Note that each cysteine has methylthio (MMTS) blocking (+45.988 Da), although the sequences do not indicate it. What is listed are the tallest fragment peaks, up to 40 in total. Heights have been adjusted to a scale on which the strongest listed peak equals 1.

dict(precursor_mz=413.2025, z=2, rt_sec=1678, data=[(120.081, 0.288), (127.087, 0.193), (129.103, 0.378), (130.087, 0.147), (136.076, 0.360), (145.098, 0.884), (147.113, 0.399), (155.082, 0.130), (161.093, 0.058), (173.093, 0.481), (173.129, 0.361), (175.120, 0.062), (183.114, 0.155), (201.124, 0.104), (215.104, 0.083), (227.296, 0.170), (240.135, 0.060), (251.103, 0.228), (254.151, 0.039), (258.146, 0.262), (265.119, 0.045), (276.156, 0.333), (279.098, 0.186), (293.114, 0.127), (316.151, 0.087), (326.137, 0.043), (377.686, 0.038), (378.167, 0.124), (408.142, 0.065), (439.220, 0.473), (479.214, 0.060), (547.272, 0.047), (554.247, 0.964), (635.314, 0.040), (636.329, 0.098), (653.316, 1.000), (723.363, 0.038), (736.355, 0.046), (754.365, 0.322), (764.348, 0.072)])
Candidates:
1) ATVDYEK (99%)
PTMs: none; Molecular formula: C36H56N8O14; Precursor error: -1.4 ppm; Matched intensity: 87%; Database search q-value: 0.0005; Neutral mass: 824.390 Da
Fragment ions: y1 +K 147.113 | y2 +E 276.156 | y3 +Y 439.220 | y4 +D 554.247 | y5 +V 653.316 | y6 +T 754.365 | y6 2+ 377.686 | b2 +AT 173.093 | y1-H2O 129.103 | y1-NH3 130.087 | y2-H2O 258.146 | y6-H2O 736.355 | b2-H2O 155.082 | b3-H2O 254.151 | a2 145.098 | int. TV-CO 173.129 | int. TV-H2O 183.114 | int. TV 201.124 | int. VD 215.104 | int. DY-CO 251.103 | int. YE-CO 265.119 | int. DY 279.098 | int. YE 293.114 | int. TVD 316.151 | int. VDY 378.167 | int. DYE 408.142 | int. TVDY 479.214 | imm(Y) 136.076

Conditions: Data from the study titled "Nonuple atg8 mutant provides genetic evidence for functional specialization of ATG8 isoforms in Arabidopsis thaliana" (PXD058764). This sample is of Arabidopsis thaliana origin. The sample: strain: Col-0; material: seedlings, 7-day-old; extract: streptavidin pull-down of biotinylated proteins, on-bead trypsin digest. Digest: trypsin. Fragment spectra were generated by HCD and measured on Orbitrap Exploris 480.